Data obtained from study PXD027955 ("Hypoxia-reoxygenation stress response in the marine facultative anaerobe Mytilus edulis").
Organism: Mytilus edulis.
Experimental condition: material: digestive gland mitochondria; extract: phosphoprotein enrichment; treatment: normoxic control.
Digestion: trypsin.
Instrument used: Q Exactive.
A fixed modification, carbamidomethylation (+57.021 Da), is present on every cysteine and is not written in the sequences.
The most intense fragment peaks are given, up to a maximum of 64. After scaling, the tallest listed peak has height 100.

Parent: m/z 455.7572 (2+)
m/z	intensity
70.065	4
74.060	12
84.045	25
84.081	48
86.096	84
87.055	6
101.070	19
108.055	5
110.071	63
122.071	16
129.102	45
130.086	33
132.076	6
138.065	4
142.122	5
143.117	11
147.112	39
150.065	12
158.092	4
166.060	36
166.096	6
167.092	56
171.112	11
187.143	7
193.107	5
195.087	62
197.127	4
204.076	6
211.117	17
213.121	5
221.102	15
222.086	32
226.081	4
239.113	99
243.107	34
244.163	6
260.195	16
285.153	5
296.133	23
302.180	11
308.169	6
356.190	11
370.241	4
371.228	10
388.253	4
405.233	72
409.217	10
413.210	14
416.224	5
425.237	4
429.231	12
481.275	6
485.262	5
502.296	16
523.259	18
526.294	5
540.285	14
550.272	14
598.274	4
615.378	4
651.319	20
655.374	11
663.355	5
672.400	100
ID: THGINQLK (confidence 99%)
Modifications: none; Formula: C39H67N13O12; Calculated mass: 909.5032 Da; Precursor mass error: -3.7 ppm; Protein match: Ribosomal protein L15 (MEDL_68609, A0A8S3VI04); Location: 52-59; Neutral mass: 909.500 Da; Order not shown by the fragments: none
Annotated peaks:
672.400  y6
239.113  b2
86.096  immonium L/I
405.233  y7 2+
110.071  immonium H
195.087  int(HG)
167.092  int(HG-CO)
84.081  immonium K-NH3
129.102  y1-H2O
147.112  y1
243.107  int(NQ)
130.086  y1-NH3
84.045  immonium Q-NH3
296.133  b3
651.319  b6
101.070  immonium Q
523.259  b5
211.117  a2
260.195  y2
502.296  y4
221.102  b2-H2O
413.210  int(GINQ)
74.060  a1
655.374  y6-NH3
171.112  int(GI)
356.190  int(INQ)
143.117  int(GI-CO)
371.228  y3-NH3
409.217  b4
308.169  int(HGI)
87.055  immonium N
285.153  int(GIN)
615.378  y5
388.253  y3
370.241  y3-H2O